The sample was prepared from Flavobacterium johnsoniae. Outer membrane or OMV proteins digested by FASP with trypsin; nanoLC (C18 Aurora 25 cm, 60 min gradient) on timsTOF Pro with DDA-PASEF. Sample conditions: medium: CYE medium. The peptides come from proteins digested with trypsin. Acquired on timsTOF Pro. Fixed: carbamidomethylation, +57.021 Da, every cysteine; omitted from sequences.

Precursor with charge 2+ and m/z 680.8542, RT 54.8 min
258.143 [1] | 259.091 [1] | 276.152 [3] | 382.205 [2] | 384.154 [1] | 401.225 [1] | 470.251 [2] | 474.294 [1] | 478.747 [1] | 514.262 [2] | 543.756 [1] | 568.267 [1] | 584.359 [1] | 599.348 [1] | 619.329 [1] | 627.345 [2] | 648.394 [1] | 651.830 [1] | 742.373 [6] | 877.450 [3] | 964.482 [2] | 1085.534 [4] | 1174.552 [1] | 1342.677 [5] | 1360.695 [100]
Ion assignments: {"y2+": 276.152, "y5+": 619.329, "b4+": 514.262, "b5+": 627.345, "b6+": 742.373, "y2-H2O+": 258.143, "b3-NH3+": 384.154, "a5+": 599.348, "p+": 1360.695}
Matches:
1. REDILDTLEEK (almost certain, 99%)
Formula: C57H97N15O23; Error: +4.2 ppm; Intensity explained: 80%; Backbone bonds with an ion: 4 of 10; Residues whose order the peaks leave open: R1-I4, T7-E9, E10-K11